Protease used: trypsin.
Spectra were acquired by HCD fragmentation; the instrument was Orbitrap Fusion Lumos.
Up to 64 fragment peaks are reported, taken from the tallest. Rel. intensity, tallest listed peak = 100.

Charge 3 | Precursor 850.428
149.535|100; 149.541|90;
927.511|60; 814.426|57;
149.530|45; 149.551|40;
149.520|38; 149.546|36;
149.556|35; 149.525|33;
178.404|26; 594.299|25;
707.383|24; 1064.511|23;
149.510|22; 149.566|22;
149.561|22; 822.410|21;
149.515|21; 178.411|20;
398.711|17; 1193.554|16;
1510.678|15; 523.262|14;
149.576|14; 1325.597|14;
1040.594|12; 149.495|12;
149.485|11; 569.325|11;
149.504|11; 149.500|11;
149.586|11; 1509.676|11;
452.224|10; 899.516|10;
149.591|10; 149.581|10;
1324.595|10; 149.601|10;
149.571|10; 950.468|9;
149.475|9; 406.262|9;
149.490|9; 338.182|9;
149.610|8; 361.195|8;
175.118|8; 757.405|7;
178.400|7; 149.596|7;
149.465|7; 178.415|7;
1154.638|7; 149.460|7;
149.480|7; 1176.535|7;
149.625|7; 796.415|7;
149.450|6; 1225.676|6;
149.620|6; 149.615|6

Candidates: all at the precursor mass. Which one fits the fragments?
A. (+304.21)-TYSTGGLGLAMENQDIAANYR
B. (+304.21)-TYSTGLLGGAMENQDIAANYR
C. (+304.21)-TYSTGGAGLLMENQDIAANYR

(+304.21)-TYSTGLLGGAMENQDIAANYR, choice B. A count of matched b and y ions gives 17 for A, 20 for B and 16 for C.

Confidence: 0.99
Matched peaks:
175.118  y1
338.182  y2
452.224  y3
523.262  y4
594.299  y5
707.383  y6
822.410  y7
950.468  y8
1064.511  y9
1193.554  y10
1324.595  y11
1509.676  y14
406.262  b1
569.325  b2
757.405  b4
814.426  b5
927.511  b6
1040.594  b7
1154.638  b9
1225.676  b10
1176.535  y10-NH3
796.415  b5-H2O
899.516  a6
1325.597  y11 isotope
1510.678  y14 isotope